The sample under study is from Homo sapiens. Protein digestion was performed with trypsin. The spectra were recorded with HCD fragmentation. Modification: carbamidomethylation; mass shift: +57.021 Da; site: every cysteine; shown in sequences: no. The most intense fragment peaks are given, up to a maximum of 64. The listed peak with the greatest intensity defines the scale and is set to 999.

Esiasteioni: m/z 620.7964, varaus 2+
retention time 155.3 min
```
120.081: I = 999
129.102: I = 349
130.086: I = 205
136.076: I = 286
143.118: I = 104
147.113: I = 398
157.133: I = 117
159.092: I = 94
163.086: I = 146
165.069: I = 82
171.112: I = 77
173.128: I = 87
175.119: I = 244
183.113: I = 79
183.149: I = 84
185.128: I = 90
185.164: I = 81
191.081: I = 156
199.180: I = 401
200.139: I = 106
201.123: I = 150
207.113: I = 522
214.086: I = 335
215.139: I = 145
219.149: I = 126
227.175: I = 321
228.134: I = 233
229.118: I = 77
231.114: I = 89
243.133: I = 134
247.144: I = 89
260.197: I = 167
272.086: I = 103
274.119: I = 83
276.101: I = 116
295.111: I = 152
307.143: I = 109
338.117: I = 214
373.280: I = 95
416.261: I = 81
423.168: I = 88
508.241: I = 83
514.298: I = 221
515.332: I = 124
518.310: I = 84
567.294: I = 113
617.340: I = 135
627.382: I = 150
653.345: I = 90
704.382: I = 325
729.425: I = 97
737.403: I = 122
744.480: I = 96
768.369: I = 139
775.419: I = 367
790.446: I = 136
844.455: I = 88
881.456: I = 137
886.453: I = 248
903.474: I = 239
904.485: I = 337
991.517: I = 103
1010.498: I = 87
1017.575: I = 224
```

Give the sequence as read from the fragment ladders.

For precursor m/z 620.7964 and charge 2+: neutral mass 1239.578 Da.

y ladder from the C-terminus, baseline water + proton = 19.018:
y1 147.113: +128.095 = K
y2 260.197: +113.084 = L/I
y3 373.280: +113.083 = L/I
y(n) 704.382: +331.102 = residues left unassigned
y(n) 775.419: +71.037 = A
y(n) 903.474: +128.055 = Q
MH+ minus the last y ion: 337.11 = residues left unassigned

Starting from a proton (1.007), the b series reads from the N-terminus:
b1 191.081: +190.074 = F with the terminal +43.01
b2 338.117: +147.036 = M(+15.99)

Result: [+43.0058]-FM[+15.9949]QA{331.102}LLK, incomplete where a mass is shown. Mass does not tell L from I, so L stands for either.

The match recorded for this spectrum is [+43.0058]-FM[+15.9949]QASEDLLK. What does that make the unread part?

331.102 = SED (calculated 331.102)
The whole peptide comes to 1239.581 Da, against 1239.578 measured.

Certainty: high
Explained peaks: 147.113 y1; 260.197 y2; 373.280 y3; 704.382 y6; 775.419 y7; 903.474 y8; 191.081 b1; 338.117 b2; 129.102 y1-H2O; 130.086 y1-NH3; 886.453 y8-NH3; 274.119 b2-CH4SO; 163.086 a1; 120.081 imm F